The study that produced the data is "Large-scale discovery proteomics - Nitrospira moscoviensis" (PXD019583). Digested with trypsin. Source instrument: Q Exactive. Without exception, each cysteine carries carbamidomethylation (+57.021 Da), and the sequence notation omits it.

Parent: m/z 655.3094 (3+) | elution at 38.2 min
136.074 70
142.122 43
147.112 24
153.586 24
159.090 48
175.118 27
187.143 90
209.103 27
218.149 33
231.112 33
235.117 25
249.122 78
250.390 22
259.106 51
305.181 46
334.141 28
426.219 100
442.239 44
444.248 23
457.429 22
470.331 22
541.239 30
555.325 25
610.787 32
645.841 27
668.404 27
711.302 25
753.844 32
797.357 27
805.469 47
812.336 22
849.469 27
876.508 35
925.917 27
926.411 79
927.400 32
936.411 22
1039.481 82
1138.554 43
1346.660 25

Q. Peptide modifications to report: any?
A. No.

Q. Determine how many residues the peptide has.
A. The peptide has 16 residues.

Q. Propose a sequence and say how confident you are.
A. ITGWCAHVIEQQDHNR
Reliability: 99%

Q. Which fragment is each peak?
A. y1 175.118, y3 426.219, y4 541.239, y6 797.357, y7 926.411, y8 1039.481, y9 1138.554, y11 1346.660, y12++ 753.844, y15++ 925.917, a2 187.143, Imm-W 159.090
Probable co-eluting peptide: EFGVAHLIHSAK (2+, m/z 654.85): y1 147.112, y2 218.149, y3 305.181, b3 334.141, y4 442.239, y5 555.325, y6 668.404, y7 805.469